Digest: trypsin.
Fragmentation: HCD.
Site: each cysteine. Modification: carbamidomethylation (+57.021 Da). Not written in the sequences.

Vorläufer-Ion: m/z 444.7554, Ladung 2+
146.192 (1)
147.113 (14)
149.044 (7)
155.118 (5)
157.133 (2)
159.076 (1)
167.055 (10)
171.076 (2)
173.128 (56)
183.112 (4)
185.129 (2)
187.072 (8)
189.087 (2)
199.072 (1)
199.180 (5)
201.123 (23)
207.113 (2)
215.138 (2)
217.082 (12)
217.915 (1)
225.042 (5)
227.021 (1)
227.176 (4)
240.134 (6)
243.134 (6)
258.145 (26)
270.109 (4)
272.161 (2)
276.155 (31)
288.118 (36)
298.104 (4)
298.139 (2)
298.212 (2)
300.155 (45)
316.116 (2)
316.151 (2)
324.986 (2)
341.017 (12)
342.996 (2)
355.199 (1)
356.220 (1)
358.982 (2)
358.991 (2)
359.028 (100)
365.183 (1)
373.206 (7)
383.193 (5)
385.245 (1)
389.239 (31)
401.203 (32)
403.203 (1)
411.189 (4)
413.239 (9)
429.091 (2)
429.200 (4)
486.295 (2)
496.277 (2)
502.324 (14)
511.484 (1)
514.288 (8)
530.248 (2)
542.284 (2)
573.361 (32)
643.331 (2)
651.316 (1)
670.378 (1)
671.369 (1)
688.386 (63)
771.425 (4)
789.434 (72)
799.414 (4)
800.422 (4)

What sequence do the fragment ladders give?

The precursor has m/z 444.7554 and charge 2+, which gives a neutral mass of 887.496 Da.

y series, C-terminal end first, starting from the mass of water plus a proton (19.018):
y1 147.113: +128.095 = K
y2 276.155: +129.042 = E
y3 389.239: +113.084 = L/I
y4 502.324: +113.085 = L/I
y5 573.361: +71.037 = A
y6 688.386: +115.025 = D
y7 789.434: +101.048 = T
Last y ion to MH+: 99.07 = V

For the b series, read from the N-terminus and start from a proton (1.007):
b2 201.123: +200.116 = maybe L/I + S, or T + V; order not shown
b3 316.151: +115.028 = D

The peptide assignment is VTDALIEK, for which the calculated mass is 887.496 Da. The masses do not tell L from I, so that choice is not read from the ladders.

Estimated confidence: 0.99
Peak assignments:
* 147.113 = y1
* 276.155 = y2
* 389.239 = y3
* 502.324 = y4
* 573.361 = y5
* 688.386 = y6
* 789.434 = y7
* 201.123 = b2
* 316.151 = b3
* 258.145 = y2-H2O
* 670.378 = y6-H2O
* 771.425 = y7-H2O
* 183.112 = b2-H2O
* 298.139 = b3-H2O
* 173.128 = a2
* 157.133 = internal AL-CO
* 159.076 = internal DA-CO
* 185.129 = internal AL
* 187.072 = internal DA
* 189.087 = internal TD-CO
* 199.072 = internal TD-H2O
* 199.180 = internal LI-CO
* 215.138 = internal IE-CO
* 217.082 = internal TD
* 227.176 = internal LI
* 243.134 = internal IE
* 270.109 = internal TDA-H2O
* 288.118 = internal TDA
* 298.212 = internal ALI
* 300.155 = internal DAL
* 356.220 = internal LIE
* 401.203 = internal TDAL
* 413.239 = internal DALI